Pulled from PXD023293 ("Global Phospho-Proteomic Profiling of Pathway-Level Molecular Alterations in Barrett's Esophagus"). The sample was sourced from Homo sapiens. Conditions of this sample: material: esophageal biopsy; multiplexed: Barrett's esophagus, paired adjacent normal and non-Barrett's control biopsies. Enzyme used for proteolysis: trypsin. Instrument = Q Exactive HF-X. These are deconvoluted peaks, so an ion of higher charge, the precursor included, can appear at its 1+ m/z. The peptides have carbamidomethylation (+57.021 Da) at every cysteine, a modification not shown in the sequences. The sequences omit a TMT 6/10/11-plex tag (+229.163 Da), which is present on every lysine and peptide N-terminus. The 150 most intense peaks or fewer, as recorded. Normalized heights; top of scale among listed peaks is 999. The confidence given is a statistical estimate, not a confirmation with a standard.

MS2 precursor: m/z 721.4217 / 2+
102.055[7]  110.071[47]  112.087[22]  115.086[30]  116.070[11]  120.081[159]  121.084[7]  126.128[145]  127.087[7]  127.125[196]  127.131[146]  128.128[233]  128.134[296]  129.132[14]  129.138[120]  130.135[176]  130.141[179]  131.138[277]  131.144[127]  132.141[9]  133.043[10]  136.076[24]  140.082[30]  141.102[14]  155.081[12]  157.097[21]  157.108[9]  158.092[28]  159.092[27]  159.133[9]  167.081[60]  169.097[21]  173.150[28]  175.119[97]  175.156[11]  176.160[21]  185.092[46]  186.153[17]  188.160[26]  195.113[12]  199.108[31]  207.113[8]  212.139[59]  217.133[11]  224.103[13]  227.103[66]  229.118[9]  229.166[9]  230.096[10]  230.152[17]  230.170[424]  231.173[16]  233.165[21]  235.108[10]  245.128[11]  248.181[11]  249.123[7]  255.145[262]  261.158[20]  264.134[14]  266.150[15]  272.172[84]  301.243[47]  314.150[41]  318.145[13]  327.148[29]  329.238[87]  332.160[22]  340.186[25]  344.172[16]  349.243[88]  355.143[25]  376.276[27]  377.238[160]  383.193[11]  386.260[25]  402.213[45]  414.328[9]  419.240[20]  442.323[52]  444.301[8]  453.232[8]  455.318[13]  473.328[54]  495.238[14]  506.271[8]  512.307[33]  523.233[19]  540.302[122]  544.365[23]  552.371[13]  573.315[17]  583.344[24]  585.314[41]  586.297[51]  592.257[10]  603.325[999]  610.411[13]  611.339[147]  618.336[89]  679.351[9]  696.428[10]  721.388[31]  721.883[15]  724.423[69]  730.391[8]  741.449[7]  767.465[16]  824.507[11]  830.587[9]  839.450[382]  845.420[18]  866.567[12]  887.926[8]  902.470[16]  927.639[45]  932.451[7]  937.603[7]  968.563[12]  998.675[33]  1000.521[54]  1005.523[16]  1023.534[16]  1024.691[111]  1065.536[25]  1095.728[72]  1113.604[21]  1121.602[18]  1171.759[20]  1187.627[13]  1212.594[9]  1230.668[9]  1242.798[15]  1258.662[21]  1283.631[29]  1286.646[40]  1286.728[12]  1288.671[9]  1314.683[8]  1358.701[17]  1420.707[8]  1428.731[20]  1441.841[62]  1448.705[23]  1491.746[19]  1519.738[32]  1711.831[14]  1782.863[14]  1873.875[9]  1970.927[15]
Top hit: VLPAVDGSIWR
Certainty: 90%
Could also be: n/a
Elemental formula: C64[13C]4H109N16[15N]O17; Precursor mass error: -0.2 ppm; Intensity explained: 39%; Cleavages seen: 6 of 10; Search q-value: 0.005; Neutral mass: 1440.829 Da
Assignments:
m/z 112.09: R-NH3 immonium
m/z 126.13: reporter ion
m/z 127.13: reporter ion
m/z 127.13: reporter ion
m/z 128.13: reporter ion
m/z 128.13: reporter ion
m/z 129.13: reporter ion
m/z 129.14: reporter ion
m/z 130.14: reporter ion
m/z 130.14: reporter ion
m/z 131.14: reporter ion
m/z 131.14: reporter ion
m/z 132.14: reporter ion isotope
m/z 157.11: y1-H2O
m/z 158.09: y1-NH3
m/z 159.09: W immonium
m/z 175.12: y1
m/z 230.17: cleaved tag
m/z 231.17: cleaved tag isotope
m/z 301.24: a1
m/z 329.24: b1
m/z 344.17: y2-NH3
m/z 414.33: a2
m/z 442.32: b2
m/z 610.41: b4
m/z 618.34: y5
m/z 824.51: b6
m/z 968.56: b8
m/z 1000.52: y9
m/z 1113.60: y10
m/z 1441.84: p